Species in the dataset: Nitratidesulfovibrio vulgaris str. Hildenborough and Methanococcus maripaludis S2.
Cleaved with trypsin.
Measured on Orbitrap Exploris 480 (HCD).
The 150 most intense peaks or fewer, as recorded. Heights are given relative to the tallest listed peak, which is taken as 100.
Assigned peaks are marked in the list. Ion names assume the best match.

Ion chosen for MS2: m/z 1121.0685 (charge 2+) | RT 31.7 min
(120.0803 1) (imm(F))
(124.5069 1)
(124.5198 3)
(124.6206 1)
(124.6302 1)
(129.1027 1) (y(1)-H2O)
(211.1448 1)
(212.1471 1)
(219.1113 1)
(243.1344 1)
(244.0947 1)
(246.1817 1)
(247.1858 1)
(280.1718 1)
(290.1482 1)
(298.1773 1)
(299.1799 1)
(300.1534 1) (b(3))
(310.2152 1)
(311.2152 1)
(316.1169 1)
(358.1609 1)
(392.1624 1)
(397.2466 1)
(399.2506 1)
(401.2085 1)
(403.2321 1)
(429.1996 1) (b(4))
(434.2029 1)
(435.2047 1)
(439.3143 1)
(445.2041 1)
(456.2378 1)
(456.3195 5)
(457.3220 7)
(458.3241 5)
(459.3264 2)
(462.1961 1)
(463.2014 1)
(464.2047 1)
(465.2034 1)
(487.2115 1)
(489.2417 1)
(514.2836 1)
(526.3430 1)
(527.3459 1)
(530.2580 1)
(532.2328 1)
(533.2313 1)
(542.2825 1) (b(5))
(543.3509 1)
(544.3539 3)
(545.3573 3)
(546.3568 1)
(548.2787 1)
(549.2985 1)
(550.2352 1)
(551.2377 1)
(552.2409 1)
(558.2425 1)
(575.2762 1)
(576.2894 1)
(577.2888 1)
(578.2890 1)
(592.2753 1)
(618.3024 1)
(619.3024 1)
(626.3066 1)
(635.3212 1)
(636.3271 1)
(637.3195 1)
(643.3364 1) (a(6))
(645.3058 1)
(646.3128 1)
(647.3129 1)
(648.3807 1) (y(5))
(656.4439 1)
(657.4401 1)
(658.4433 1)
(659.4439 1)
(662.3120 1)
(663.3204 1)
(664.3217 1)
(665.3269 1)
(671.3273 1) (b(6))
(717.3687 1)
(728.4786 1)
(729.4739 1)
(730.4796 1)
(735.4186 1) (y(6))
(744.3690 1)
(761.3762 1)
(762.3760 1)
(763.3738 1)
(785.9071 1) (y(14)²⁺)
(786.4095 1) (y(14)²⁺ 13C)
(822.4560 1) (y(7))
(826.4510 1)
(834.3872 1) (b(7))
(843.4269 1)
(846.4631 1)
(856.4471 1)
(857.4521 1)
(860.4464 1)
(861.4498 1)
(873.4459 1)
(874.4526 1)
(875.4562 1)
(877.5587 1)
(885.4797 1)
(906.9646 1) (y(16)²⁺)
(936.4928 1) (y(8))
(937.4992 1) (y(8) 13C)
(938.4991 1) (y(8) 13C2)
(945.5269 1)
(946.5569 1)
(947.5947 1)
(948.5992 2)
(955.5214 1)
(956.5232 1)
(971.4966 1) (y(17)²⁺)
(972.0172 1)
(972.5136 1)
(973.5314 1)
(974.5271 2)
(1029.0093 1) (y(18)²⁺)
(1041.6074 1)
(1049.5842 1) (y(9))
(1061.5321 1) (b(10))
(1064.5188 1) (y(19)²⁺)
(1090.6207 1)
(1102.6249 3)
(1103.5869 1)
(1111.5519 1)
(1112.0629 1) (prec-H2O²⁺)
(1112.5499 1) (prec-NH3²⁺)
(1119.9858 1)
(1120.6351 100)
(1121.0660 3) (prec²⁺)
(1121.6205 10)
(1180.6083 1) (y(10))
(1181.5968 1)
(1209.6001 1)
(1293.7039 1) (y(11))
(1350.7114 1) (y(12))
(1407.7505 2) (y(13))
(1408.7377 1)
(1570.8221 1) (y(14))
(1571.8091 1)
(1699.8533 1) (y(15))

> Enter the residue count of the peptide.
20 amino acid residues.

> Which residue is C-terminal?
Lysine, i.e. K.

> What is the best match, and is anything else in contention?
IADELEYGGIMINSSPTFRK (prob. 99%)

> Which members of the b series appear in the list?
b3, b4, b5, b6, b7 and b10.

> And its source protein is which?
Lactaldehyde dehydrogenase (MMP1487, Q6LX65, Methanococcus maripaludis), residues 410 to 429.

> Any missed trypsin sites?
Number missed: 1, directly after R19.